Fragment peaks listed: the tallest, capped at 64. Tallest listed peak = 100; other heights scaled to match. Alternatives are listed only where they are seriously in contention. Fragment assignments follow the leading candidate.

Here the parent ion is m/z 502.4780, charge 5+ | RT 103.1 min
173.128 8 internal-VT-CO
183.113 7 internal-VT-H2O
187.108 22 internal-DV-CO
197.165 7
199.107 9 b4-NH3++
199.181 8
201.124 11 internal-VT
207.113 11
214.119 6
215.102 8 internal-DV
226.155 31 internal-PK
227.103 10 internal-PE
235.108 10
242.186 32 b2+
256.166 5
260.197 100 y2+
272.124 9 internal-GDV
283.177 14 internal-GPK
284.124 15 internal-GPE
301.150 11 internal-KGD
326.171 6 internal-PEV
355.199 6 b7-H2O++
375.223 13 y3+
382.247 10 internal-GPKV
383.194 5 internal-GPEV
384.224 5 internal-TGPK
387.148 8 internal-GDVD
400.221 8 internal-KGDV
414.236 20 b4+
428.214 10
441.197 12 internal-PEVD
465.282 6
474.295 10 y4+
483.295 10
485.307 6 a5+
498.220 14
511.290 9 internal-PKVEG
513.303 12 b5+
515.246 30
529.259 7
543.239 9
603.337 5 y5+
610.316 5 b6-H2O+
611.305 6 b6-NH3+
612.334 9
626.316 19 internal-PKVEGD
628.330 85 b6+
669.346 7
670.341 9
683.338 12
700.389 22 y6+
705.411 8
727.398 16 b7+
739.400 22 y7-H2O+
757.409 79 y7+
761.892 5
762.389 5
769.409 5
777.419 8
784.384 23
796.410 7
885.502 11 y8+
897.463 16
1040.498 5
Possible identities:
#1 IKGDVDVTGPKVEGDLKGPEVDLK	secure
Elemental formula: C110H186N28O38
Theoretical neutral mass: 2507.3483 Da
Mass error: +2.1 ppm
Measured neutral mass: 2507.354 Da
Order not shown by the fragments: I1-K2, G3-D4, T8-L16, L23-K24

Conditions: The sample was obtained from Homo sapiens. Conditions of this sample: material: cell line; strain: OVCAR5. Protein digestion was performed with trypsin. Fragmentation type: HCD.